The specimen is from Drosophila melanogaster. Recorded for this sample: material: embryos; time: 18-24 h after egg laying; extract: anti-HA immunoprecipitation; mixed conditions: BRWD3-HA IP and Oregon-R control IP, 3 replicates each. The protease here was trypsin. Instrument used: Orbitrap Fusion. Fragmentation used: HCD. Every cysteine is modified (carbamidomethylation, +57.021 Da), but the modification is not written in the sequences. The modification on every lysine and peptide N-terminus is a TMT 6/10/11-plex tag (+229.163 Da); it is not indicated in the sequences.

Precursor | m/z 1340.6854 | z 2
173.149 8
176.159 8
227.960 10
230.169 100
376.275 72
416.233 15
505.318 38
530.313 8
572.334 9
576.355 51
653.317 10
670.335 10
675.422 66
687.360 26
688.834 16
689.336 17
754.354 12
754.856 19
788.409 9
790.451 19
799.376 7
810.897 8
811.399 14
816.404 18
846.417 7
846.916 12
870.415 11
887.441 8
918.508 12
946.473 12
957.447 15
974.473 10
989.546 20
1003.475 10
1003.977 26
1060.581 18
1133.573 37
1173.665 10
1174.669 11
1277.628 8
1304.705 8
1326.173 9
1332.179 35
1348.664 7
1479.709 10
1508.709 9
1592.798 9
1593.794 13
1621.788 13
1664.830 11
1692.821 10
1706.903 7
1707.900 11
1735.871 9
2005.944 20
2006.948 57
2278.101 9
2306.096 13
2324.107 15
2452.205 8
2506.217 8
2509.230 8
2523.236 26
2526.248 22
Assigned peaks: y1 +K 376.275, y2 +E 505.318, y3 +A 576.355, y4 +V 675.422, y5 +D 790.451, y6 +Q 918.508, y7 +A 989.546, y8 +A 1060.581, y9 +L 1173.665, y10 +M 1304.705, y14 1706.903, b2 +AD 416.233, b3 +R 572.334, b4 +D 687.360, b5 +E 816.404, b6 +A 887.441, b7 +S 974.473, b10++ +PYA 653.317, b11++ +A 688.834, b12++ +M 754.354, b13++ +L 810.897, b14++ +A 846.417, b17 +AQD 2005.944, b17++ 1003.475, b4-NH3 670.335, b5-NH3 799.376, b6-NH3 870.415, b7-NH3 957.447, a5 788.409, a7 946.473, precursor-NH3++ 1332.179, tag ion 230.169, b11++ M+1 689.336, b12++ M+1 754.856, b13++ M+1 811.399, b14++ M+1 846.916, y9 M+1 1174.669, y14 M+1 1707.900
Candidate peptides:
1. ADRDEASPYAAMLAAQDVAEK (99%)
Modified residues: only the fixed ones | Matched intensity: 68% | Bond coverage: 17 of 20 | Organism: Drosophila melanogaster | Precursor neutral mass: 2679.356 Da